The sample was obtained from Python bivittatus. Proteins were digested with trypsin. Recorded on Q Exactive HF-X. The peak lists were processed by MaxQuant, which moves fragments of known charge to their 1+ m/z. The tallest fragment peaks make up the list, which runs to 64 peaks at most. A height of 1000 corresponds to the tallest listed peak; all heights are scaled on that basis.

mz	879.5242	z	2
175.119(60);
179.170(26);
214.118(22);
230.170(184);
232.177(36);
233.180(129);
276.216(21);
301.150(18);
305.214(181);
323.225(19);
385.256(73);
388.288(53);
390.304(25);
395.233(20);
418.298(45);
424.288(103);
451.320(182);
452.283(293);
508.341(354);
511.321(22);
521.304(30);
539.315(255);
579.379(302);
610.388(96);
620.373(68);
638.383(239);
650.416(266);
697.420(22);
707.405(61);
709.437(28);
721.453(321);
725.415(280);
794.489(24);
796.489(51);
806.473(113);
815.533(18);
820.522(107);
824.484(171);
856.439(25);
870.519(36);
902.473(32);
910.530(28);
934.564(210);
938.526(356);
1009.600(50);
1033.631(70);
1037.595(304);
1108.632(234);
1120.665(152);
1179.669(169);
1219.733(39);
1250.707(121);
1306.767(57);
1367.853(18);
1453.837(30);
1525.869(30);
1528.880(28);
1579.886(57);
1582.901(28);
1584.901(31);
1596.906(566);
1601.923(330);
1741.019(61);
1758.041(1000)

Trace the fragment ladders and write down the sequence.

Precursor neutral mass is 1757.034 Da (m/z 879.5242, charge state 2+).

Here is the y series, read from the C-terminus and starting from water plus a proton (19.018):
y1 451.320: +432.302 = K(+304.21)
y2 508.341: +57.021 = G
y3 579.379: +71.038 = A
y4 650.416: +71.037 = A
y5 721.453: +71.037 = A
y6 820.522: +99.069 = V
y7 934.564: +114.042 = N
y8 1033.631: +99.067 = V
y9 1120.665: +87.034 = S
y10 1219.733: +99.068 = V
y11 1306.767: +87.034 = S
Taking the last y ion from MH+ leaves 451.27 = F with the terminal +304.21

The b series goes from the N-terminus, and its starting value is a proton (1.007):
b1 452.283: +451.276 = F with the terminal +304.21
b2 539.315: +87.032 = S
b3 638.383: +99.068 = V
b4 725.415: +87.032 = S
b5 824.484: +99.069 = V
b6 938.526: +114.042 = N
b7 1037.595: +99.069 = V
b8 1108.632: +71.037 = A
b9 1179.669: +71.037 = A
b10 1250.707: +71.038 = A
Step from the last b ion to MH+ less water: 489.32 = a gap, perhaps G + K(+304.21)

The peptide that matches is [+304.2071]-FSVSVNVAAAGK[+304.2071], with a calculated mass of 1757.033 Da.

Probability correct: 99%
Peak annotations:
1758.041: p
938.526: b6
508.341: y2
721.453: y5
1037.595: b7
579.379: y3
452.283: b1
725.415: b4
650.416: y4
539.315: b2
638.383: b3
1108.632: b8
934.564: y7
451.320: y1
305.214: tag ion
824.484: b5
1179.669: b9
1120.665: y9
1250.707: b10
806.473: b5-H2O
820.522: y6
424.288: a1
610.388: a3
1033.631: y8
620.373: b3-H2O
707.405: b4-H2O
1306.767: y11
796.489: a5
1009.600: a7
1219.733: y10
870.519: p-H2O^2
521.304: b2-H2O
910.530: a6
697.420: a4
214.118: internal VN
511.321: a2
301.150: internal SVN